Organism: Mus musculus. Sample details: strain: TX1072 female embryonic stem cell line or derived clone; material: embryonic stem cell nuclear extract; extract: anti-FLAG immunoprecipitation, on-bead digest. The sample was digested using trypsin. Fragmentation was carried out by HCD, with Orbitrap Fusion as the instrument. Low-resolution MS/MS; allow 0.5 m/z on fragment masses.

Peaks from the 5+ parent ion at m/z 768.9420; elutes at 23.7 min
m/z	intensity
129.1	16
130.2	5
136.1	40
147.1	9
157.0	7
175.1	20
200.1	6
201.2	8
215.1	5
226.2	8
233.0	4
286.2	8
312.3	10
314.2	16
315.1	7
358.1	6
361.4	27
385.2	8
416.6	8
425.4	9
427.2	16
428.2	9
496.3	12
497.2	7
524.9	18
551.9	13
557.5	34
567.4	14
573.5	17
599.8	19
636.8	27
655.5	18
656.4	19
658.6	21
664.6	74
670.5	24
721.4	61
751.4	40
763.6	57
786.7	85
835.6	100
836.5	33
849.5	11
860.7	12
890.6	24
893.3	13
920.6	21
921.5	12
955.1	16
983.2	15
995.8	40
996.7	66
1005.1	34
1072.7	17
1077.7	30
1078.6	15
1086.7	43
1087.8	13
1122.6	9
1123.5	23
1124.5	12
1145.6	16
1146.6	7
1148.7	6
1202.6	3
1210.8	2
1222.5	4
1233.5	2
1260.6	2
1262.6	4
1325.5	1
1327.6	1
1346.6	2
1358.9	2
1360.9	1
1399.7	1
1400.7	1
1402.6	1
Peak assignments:
312.3  y2 +HR
496.3  y4 +AI
721.4  y6 +PQ
361.4  y6^2
849.5  y7 +Q
920.6  y8 +A
524.9  y9^2 +Q
1145.6  y10 +P
573.5  y10^2
835.6  y14^2
860.7  y21^3
201.2  b4^2
656.4  b6 +VR
1262.6  b12
1399.7  b13 +H
890.6  b16^2 +HEN
636.8  b17^3 +Q
1005.1  b18^2 +T
670.5  b18^3
1086.7  b19^2 +Y
286.2  b3-18
1077.7  b19-18^2
147.1  a2
175.1  y1 or b2
425.4  y3 or y7^2
786.7  y14-98^2 or y13^2
136.1  imm. Y
921.5  y8 13C
1146.6  y10 13C
1400.7  b13 13C
What it could be:
1) SSEPVREDSSGMHHENQTYPPYS(+79.97)PQAQPQAIHR (confidence 0.65)
2) SSEPVREDSSGMHHENQTYPPY(+79.97)SPQAQPQAIHR (confidence 0.30)
The fragments leave the site open.
Protein: Tight junction protein 1 (Tjp1, P39447); Taxon: Mus musculus; Measured neutral mass: 3839.674 Da